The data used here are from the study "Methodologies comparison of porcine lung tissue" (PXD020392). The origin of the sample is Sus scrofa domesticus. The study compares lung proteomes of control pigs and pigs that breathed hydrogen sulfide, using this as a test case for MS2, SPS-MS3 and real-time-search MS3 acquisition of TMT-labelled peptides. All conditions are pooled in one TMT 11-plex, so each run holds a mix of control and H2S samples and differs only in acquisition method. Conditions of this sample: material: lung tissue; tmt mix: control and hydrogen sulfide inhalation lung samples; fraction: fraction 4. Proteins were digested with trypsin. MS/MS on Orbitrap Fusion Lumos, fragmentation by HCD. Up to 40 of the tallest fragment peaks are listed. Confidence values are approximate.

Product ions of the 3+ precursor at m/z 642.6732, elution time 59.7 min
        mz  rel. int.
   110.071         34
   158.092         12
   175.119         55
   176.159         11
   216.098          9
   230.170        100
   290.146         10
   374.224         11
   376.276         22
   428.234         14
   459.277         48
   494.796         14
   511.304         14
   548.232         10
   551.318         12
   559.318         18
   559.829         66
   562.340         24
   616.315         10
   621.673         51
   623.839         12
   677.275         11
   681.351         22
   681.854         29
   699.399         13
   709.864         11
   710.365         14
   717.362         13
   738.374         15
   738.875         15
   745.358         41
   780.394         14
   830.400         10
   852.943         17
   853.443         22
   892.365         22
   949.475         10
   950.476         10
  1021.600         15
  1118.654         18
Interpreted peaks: 376.276 = y1 +K(+229.16); 562.340 = y3 +GE; 699.399 = y4 +H; 830.400 = b6; 110.071 = imm(H); 230.170 = tag ion
Proposed sequence: (+229.16)-GEHGYGFHLHGEK(+229.16) - 90%
Mods: a TMT 6/10/11-plex tag on the N-terminus and a TMT 6/10/11-plex tag on K13 | Monoisotopic mass: 1924.9950 Da | Mass error: +1.5 ppm | Explained intensity: 23% | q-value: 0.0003 | Source protein: Na(+)/H(+) exchange regulatory cofactor NHE-RF (A0A481BZK7) | Protein positions: 17-29 | Protein's organism: Sus scrofa | Measured neutral mass: 1924.998 Da | Order not shown by the fragments: G1-G6, F7-L9, G11-E12